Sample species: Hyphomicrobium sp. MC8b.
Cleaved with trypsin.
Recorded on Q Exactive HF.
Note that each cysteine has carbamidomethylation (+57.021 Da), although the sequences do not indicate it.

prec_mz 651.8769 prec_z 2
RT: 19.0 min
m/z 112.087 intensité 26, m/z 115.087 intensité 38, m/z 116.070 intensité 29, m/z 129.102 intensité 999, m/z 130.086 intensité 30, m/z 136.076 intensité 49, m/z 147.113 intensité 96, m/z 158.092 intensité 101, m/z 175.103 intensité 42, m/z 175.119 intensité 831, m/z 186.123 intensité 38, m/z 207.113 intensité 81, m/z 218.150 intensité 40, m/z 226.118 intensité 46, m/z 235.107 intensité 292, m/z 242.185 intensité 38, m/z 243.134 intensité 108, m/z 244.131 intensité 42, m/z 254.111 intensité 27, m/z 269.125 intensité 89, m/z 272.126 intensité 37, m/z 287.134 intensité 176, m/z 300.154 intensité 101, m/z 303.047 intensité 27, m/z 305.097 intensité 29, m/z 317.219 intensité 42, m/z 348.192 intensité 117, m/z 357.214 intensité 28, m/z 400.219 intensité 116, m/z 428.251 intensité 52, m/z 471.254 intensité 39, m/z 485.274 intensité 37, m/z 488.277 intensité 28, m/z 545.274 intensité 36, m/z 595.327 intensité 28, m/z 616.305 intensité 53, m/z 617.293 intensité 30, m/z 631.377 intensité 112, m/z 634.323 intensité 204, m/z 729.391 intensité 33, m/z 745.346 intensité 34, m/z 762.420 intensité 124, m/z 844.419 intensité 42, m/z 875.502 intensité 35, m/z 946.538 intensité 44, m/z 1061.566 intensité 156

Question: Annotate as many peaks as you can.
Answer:
147.113: y1 +K
218.150: y2 +A
317.219: y3 +V
631.377: y6 +GKE
762.420: y7 +M
875.502: y8 +L
946.538: y9 +A
1061.566: y10 +D
595.327: y11^2+ +K
242.185: b2 +LK
357.214: b3 +D
428.251: b4 +A
729.391: b7 +LMG
129.102: y1-H2O
130.086: y1-NH3

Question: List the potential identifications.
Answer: LKDALMGKEVAK
Certainty: confident, 99%
Close rivals: n/a

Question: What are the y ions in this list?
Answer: y1, y2, y3, y6, y7, y8, y9, y10 and y11.